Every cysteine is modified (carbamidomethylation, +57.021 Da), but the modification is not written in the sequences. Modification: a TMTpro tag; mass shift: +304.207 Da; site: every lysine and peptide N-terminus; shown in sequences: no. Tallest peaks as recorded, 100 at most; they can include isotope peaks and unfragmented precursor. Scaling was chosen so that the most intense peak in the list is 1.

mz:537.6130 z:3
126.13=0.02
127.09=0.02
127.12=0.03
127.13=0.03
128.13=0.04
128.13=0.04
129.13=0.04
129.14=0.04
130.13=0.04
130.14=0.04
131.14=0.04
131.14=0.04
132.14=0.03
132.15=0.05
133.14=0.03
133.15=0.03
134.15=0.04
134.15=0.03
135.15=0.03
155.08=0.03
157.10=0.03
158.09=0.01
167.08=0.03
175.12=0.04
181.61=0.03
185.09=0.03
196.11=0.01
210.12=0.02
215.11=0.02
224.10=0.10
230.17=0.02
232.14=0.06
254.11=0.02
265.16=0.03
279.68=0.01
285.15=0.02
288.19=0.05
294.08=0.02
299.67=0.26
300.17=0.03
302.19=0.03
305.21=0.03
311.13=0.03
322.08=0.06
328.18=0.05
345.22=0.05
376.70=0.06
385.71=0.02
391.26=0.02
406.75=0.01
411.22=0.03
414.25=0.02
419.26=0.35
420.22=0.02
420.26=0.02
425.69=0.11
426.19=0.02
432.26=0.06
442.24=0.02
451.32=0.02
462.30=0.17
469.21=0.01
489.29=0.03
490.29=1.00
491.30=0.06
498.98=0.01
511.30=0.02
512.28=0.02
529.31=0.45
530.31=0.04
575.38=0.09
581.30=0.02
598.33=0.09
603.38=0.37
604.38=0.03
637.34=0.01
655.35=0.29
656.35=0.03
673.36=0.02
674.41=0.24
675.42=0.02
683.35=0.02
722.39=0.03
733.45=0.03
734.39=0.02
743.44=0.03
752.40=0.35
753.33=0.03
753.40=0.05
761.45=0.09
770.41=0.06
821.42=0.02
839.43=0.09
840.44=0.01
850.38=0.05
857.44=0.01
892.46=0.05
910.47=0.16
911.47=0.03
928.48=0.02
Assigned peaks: 175.12 y1, 469.21 y9(2+), 490.29 b3, 603.38 b4, 674.41 b5, 158.09 y1-NH3, 839.43 y9-H3PO4, 420.22 y9-H3PO4(2+), 910.47 y10-H3PO4, 512.28 y11-H3PO4(2+), 462.30 a3, 575.38 a4, 305.21 intact tag, 126.13 tag reporter, 127.12 tag reporter, 127.13 tag reporter, 128.13 tag reporter, 128.13 tag reporter, 129.13 tag reporter, 129.14 tag reporter, 130.13 tag reporter, 130.14 tag reporter, 131.14 tag reporter, 131.14 tag reporter, 132.14 tag reporter, 132.15 tag reporter, 133.14 tag reporter, 133.15 tag reporter, 134.15 tag reporter, 134.15 tag reporter, 135.15 tag reporter, 491.30 b3 isotope, 604.38 b4 isotope, 675.42 b5 isotope, 840.44 y9-H3PO4 isotope, 911.47 y10-H3PO4 isotope
Leading candidate: GAGLALAGPT(+79.97)AGDR
Probability correct: 0.90
Modified residues: phosphorylation on T10
Chemical formula: C59[13C]7H113N18[15N]2O24P
Calculated mass: 1609.8150 Da
Mass error: +1.4 ppm
Intensity explained: 45%
Bond coverage: 4 of 13
Source protein: Isoform 2 of Ephrin type-A receptor 2 (EPHA2, P29317-2)
Residues: 481-494
Protein's organism: Homo sapiens
Observed mass: 1609.817 Da

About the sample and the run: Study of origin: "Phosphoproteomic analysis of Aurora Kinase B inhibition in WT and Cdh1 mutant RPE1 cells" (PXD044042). The biological material was derived from Homo sapiens. The sample: strain: RPE1; material: cells; tmt mix: wild type and Cdh1 mutant, barasertib and untreated. Peptides were produced with trypsin as the protease. Mass spectrometer: Orbitrap Eclipse. Fragmentation method: HCD.